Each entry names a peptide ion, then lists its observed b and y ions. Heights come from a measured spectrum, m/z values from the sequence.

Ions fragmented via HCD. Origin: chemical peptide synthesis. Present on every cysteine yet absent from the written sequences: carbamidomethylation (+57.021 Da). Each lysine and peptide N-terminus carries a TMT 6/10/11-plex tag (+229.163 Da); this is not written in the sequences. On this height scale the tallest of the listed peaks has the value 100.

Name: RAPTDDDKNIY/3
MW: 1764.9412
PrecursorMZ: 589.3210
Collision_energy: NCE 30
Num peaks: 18
182.081 8 y1
193.639 3 b1++
229.158 4 b2++
295.165 3 y2
328.208 2 b4++
385.722 100 b5++
386.271 2 b1
443.235 43 b6++
457.308 1 b2
500.749 40 b7++
679.377 4 b8++
736.399 16 b9++
766.466 10 y4
770.436 3 b5
792.941 4 b10++
881.493 7 y5
996.520 11 y6
1000.490 1 b7

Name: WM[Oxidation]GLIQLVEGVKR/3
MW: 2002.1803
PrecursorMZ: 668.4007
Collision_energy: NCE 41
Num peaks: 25
175.119 58 y1
344.737 100 y4++
409.258 8 y5++
416.250 50 b1
458.793 12 y6++
532.377 12 y2
563.285 8 b2
579.364 17 y8++
620.306 29 b3
635.906 17 y9++
688.467 46 y4
692.448 12 y10++
720.959 38 y11++
733.390 42 b4
794.476 4 y12++
817.509 46 y5
846.474 25 b5
916.578 50 y6
974.533 21 b6
1029.662 42 y7
1087.617 4 b7
1157.720 38 y8
1270.804 21 y9
1383.889 4 y10
1440.910 8 y11

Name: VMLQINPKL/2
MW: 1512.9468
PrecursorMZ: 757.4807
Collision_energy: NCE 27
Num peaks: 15
329.239 72 b1
460.279 40 b2
489.360 4 y2
573.363 48 b3
586.413 87 y3
691.933 100 b8++
700.456 73 y4
701.422 69 b4
813.540 39 y5
814.506 52 b5
928.549 52 b6
941.598 28 y6
1025.602 3 b7
1054.682 22 y7
1185.723 40 y8

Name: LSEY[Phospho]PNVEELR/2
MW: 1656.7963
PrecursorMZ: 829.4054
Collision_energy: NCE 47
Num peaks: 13
175.119 100 y1
288.203 73 y2
343.254 57 b1
417.246 19 y3
430.286 30 b2
546.288 7 y4
559.329 67 b3
645.357 5 y5
759.400 3 y6
802.359 24 b4
856.452 12 y7
1013.454 7 b6
1099.482 2 y8

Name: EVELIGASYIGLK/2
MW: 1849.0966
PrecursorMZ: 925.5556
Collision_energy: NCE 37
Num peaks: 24
359.213 56 b1
376.276 54 y1
458.281 31 b2
489.360 16 y2
546.381 68 y3
587.324 100 b3
659.465 26 y4
700.408 85 b4
813.492 47 b5
822.529 15 y5
870.513 27 b6
909.561 23 y6
941.551 20 b7
980.598 11 y7
1028.583 18 b8
1037.619 55 y8
1150.703 23 y9
1191.646 7 b9
1263.787 12 y10
1304.730 10 b10
1361.751 7 b11
1392.830 9 y11
1474.835 3 b12
1491.898 6 y12

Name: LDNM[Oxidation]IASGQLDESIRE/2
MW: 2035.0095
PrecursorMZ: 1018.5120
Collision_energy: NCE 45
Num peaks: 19
148.060 2 y1
304.162 13 y2
343.254 34 b1
417.246 11 y3
458.281 100 b2
504.278 61 y4
572.324 53 b3
633.320 61 y5
719.360 8 b4
748.347 5 y6
832.444 3 b5
861.431 3 y7
903.481 1 b6
989.490 1 y8
1046.511 11 y9
1047.534 3 b8
1133.543 4 y10
1204.580 5 y11
1317.664 2 y12